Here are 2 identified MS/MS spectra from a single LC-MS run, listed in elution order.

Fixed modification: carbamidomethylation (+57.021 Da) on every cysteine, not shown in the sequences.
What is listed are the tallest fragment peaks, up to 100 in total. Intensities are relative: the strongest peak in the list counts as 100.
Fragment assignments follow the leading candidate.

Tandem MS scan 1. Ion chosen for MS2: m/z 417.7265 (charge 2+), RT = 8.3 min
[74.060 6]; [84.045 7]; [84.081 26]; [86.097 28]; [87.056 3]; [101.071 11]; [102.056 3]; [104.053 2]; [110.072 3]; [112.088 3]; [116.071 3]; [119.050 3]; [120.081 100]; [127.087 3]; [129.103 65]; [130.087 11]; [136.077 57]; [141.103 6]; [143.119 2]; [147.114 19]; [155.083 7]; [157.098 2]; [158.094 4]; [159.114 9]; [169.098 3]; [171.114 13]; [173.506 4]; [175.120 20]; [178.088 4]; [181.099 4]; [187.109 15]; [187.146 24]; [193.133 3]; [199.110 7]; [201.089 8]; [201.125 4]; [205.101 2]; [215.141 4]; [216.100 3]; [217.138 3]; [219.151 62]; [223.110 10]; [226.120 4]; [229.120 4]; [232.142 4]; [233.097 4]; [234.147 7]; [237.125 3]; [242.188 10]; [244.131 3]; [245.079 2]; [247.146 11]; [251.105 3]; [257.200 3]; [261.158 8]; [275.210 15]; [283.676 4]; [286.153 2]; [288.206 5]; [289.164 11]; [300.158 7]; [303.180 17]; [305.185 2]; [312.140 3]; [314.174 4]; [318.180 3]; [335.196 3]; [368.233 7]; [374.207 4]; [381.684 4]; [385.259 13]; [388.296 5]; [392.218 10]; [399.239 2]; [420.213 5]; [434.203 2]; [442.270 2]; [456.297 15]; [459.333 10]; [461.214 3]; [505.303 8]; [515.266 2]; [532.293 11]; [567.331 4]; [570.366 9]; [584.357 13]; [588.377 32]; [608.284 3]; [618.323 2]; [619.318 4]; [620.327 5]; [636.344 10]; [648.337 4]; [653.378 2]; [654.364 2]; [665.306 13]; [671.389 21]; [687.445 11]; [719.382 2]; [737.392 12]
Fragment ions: imm T = 74.060; imm K-17 = 84.081; imm L/I = 86.097; imm M = 104.053; y1-18 = 129.103; y1-17 = 130.087; y1 = 147.114; a2 = 171.114; b2-18 = 181.099; b2 = 199.110; y2 = 234.147; b3-18 = 312.140; y3 = 335.196; y4-18 = 374.207; y4 = 392.218; y5 = 505.303; y6-17 = 619.318; y6 = 636.344; y7-18 = 719.382; y7 = 737.392
Sequences that fit:
  PTMIGTSK (0.99)
Intensity explained: 25%
Taxon: Saccharomyces cerevisiae
Neutral mass: 833.438 Da
Residues whose order the peaks leave open: none

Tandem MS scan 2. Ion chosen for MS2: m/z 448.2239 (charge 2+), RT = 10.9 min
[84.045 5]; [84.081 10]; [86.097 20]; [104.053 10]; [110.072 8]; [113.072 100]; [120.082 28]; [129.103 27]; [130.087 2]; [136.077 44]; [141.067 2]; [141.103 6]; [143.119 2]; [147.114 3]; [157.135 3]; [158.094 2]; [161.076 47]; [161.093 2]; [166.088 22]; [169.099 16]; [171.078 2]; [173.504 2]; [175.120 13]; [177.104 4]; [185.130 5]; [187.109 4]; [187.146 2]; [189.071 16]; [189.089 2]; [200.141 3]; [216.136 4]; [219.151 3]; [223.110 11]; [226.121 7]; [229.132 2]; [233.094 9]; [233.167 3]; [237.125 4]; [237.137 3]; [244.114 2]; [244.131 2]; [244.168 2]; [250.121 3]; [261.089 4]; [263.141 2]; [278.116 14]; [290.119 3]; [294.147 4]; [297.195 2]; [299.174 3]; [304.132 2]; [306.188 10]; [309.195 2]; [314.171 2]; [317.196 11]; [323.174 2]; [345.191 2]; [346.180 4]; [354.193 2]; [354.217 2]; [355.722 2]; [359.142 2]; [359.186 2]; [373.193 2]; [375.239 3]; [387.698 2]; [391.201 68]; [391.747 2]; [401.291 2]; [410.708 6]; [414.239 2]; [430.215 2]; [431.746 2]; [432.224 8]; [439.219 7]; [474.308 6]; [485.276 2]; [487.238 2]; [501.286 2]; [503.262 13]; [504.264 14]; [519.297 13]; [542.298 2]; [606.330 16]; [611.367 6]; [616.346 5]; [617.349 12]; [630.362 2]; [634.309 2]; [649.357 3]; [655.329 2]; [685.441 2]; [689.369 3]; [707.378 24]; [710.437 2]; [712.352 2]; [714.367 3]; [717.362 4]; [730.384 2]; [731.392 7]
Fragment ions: imm K-17 = 84.081; imm M = 104.053; imm F = 120.082; a2 = 161.076; y1 = 166.088; b2 = 189.071; y2 = 223.110; int. PAG = 226.121; b3 = 290.119; y3 = 294.147; int. KPA = 297.195; y7-18^2 = 345.191; y7^2 = 354.193; int. KPAG = 354.217; b4-18 = 359.142; y4-18 = 373.193; y4 = 391.201; y8-18^2 = 410.708; int. TSKP = 414.239; prec-18^2 = 439.219; b5-18 = 487.238; y5 = 519.297; y6 = 606.330; b7-18 = 655.329; y7-18 = 689.369; y7 = 707.378; b8-18 = 712.352
Sequences that fit:
  GMTSKPAGF (0.99)
Intensity explained: 39%
Taxon: Saccharomyces cerevisiae
Neutral mass: 894.433 Da
Residues whose order the peaks leave open: G1-M2

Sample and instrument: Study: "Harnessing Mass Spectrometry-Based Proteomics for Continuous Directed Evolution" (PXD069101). Species of origin: Saccharomyces cerevisiae. Experimental condition: method: nano C18 LC, Orbitrap Fusion DDA, label-free. Enzyme used for proteolysis: trypsin. Ions fragmented via HCD.